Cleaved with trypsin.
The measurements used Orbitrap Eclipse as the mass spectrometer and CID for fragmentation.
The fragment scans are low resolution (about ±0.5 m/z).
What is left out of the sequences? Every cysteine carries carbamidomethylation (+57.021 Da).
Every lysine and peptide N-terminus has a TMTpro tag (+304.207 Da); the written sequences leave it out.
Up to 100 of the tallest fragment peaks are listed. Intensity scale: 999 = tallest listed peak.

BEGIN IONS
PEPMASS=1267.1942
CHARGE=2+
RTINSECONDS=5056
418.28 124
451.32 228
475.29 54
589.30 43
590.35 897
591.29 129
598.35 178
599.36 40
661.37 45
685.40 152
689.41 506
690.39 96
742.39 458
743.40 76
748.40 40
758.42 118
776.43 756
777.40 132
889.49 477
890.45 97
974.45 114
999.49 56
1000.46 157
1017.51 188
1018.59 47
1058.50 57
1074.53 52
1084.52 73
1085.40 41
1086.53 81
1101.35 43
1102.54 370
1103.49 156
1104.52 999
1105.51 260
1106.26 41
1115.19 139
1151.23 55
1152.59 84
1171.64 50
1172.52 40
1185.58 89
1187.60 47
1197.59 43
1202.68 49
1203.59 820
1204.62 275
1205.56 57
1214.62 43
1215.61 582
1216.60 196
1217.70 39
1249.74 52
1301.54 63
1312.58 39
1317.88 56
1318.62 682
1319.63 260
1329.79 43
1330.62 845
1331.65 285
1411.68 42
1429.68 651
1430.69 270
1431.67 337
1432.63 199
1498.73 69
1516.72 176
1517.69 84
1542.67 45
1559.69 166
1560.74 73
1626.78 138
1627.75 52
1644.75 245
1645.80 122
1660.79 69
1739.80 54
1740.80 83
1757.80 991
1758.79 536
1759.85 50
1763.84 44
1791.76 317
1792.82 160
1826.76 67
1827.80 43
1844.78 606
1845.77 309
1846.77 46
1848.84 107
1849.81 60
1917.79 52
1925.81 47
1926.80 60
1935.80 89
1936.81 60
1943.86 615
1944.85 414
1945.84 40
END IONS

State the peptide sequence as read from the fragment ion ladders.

Precursor record: m/z 1267.1942 | charge 2+ | neutral mass 2532.374 Da.

y ions, from the C-terminus, starting at water plus a proton (19.018):
y1 451.32: +432.30 = K(+304.21)
y2 598.35: +147.03 = F
y3 685.40: +87.05 = S
y4 742.39: +56.99 = G
y5 889.49: +147.10 = F
y6 1017.51: +128.02 = Q
y7 1104.52: +87.01 = S
y8 1203.59: +99.07 = V
y9 1318.62: +115.03 = D
y10 1431.67: +113.05 = L/I
y11 1559.69: +128.02 = Q
y12 1660.79: +101.10 = T
y13 1757.80: +97.01 = P
y14 1844.78: +86.98 = S
y15 1943.86: +99.08 = V
From the end of the y ladder to the whole peptide (MH+): 589.52 = a gap that fits E + R, or V + W, after taking off the terminal +304.21 (order open)

b series read N-terminus first; origin at a proton (1.007):
b1 418.28: +417.27 = L/I with the terminal +304.21
b2 475.29: +57.01 = G
b3 590.35: +115.06 = D
b4 689.41: +99.06 = V
b5 776.43: +87.02 = S
b7 974.45: +198.02 = a gap that fits P + T, or V + V (order open)
b8 1102.54: +128.09 = Q
b9 1215.61: +113.07 = L/I
b10 1330.62: +115.01 = D
b11 1429.68: +99.06 = V
b12 1516.72: +87.04 = S
b13 1644.75: +128.03 = Q
b14 1791.76: +147.01 = F
b15 1848.84: +57.08 = G
b16 1935.80: +86.96 = S
Gap from the last b ion to MH+ - H2O: 579.57 = a gap that fits F + K(+304.21), or K(+304.21) + M(+15.99) (order open)

The match is the peptide LGDVSPTQIDVSQFGSFK. Its calculated mass is 2532.372 Da. The masses do not tell L from I, so that choice is not read from the ladders.

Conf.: 99%
Ion assignments:
- y1, 451.32
- y2, 598.35
- y3, 685.40
- y4, 742.39
- y5, 889.49
- y6, 1017.51
- y7, 1104.52
- y8, 1203.59
- y9, 1318.62
- y10, 1431.67
- y11, 1559.69
- y12, 1660.79
- y13, 1757.80
- y14, 1844.78
- y15, 1943.86
- y17^2+, 1058.50
- b1, 418.28
- b2, 475.29
- b3, 590.35
- b4, 689.41
- b5, 776.43
- b7, 974.45
- b8, 1102.54
- b9, 1215.61
- b10, 1330.62
- b11, 1429.68
- b12, 1516.72
- b13, 1644.75
- b14, 1791.76
- b15, 1848.84
- b16, 1935.80
- y6-H2O, 999.49
- y6-NH3, 1000.46
- y7-H2O, 1086.53
- y8-H2O, 1185.58
- y9-NH3, 1301.54
- y11-NH3, 1542.67
- y13-H2O, 1739.80
- y13-NH3, 1740.80
- b5-H2O, 758.42
- b8-H2O, 1084.52
- b9-H2O, 1197.59
- b10-H2O, 1312.58
- b11-H2O, 1411.68
- b12-H2O, 1498.73
- b13-H2O, 1626.78
- a4, 661.37
- a5, 748.40
- a8, 1074.53
- a9, 1187.60
- a14, 1763.84
- b3 M+1, 591.29
- y2 M+1, 599.36
- b4 M+1, 690.39
- y4 M+1, 743.40
- b5 M+1, 777.40
- y5 M+1, 890.45
- y6 M+1, 1018.59
- b8 M+1, 1103.49
- y7 M+1, 1105.51
- y8 M+1, 1204.62
- b9 M+1, 1216.60
- y9 M+1, 1319.63
- b10 M+1, 1331.65
- b11 M+1, 1430.69
- y10 M+1, 1432.63
- b12 M+1, 1517.69
- y11 M+1, 1560.74
- b13 M+1, 1645.80
- y13 M+1, 1758.79
- b14 M+1, 1792.82
- y14 M+1, 1845.77
- b15 M+1, 1849.81
- b16 M+1, 1936.81
- y15 M+1, 1944.85